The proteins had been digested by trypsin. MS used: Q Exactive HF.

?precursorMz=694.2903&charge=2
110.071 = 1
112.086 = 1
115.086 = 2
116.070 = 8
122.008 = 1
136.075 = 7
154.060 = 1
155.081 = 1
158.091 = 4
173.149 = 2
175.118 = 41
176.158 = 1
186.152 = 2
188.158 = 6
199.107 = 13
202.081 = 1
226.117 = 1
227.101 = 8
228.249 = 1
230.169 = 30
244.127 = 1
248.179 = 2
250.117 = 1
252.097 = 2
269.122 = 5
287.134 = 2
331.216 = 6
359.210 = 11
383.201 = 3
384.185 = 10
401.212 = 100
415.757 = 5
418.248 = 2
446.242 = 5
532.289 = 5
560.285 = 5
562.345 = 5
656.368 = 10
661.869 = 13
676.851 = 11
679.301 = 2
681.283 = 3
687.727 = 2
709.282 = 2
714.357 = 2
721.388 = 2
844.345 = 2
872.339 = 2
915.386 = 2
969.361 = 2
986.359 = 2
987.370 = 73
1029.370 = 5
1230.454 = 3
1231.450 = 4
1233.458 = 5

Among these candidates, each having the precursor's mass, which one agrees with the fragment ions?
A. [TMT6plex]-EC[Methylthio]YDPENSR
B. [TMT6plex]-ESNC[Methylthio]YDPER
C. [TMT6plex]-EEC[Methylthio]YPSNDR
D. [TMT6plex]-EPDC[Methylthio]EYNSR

The answer is B. How many b and y ions does each candidate match? 3 for A, 10 for B, 3 for C and 3 for D.

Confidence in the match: 0.99
Explained peaks:
401.212: y3
987.370: b6
175.118: y1
230.169: tag ion
199.107: int. PE-CO
359.210: b1
384.185: y3-NH3
227.101: int. PE
136.075: imm. Y
331.216: a1
446.242: b2
560.285: b3
532.289: a3
1029.370: y8
158.091: y1-NH3
383.201: y3-H2O
681.283: a4
679.301: y5
418.248: a2
287.134: y2-NH3
969.361: b6-H2O
844.345: a5
709.282: b4
872.339: b5
112.086: imm. R-NH3
202.081: int. SN